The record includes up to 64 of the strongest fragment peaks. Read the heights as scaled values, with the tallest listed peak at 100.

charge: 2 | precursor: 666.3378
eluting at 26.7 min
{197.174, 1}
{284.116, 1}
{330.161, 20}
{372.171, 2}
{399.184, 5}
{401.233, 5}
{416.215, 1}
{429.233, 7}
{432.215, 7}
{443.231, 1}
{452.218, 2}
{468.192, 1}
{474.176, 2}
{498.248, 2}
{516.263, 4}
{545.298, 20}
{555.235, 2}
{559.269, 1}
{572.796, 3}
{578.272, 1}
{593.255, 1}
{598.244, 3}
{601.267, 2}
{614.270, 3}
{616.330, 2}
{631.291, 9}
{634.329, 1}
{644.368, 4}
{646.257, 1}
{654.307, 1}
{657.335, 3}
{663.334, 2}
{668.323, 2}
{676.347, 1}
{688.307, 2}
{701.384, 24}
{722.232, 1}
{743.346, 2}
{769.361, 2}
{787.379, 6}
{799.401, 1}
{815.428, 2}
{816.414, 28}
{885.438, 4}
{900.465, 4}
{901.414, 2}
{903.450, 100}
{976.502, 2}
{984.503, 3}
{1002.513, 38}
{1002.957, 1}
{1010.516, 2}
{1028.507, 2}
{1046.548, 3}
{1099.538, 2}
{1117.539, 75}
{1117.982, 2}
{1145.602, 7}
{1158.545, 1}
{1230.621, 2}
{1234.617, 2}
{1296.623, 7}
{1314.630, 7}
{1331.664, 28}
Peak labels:
mz,ion
432.215,y(3)
545.298,y(4)
644.368,y(5)
701.384,y(6)
816.414,y(7)
903.450,y(8)
452.218,y(8)^2
1002.513,y(9)
1117.539,y(10)
559.269,y(10)^2
1230.621,y(11)
330.161,b(3)
429.233,b(4)
516.263,b(5)
631.291,b(6)
688.307,b(7)
787.379,b(8)
900.465,b(9)
1028.507,b(10)
799.401,y(7)-NH3
885.438,y(8)-H2O
443.231,y(8)-H2O^2
984.503,y(9)-H2O
1099.538,y(10)-H2O
498.248,b(5)-H2O
769.361,b(8)-H2O
1010.516,b(10)-H2O
401.233,a(4)
657.335,precursor-H2O^2
1331.664,precursor
Top hit: TLDVSDGVLQER
Conf.: secure, 99%
Formula: C55H94N16O22; Calculated monoisotopic mass: 1330.6729 Da; Matched intensity: 84%; Bonds covered: 10 of 11; Cleavage: one end was not made by the enzyme; Order not shown by the fragments: E11-R12

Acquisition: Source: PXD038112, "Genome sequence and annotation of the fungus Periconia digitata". Sample source (organism): Periconia digitata. Sample details: strain: Y3 (CNCM I-4278); material: mycelium. Digestion was done with trypsin. Instrument: timsTOF Pro.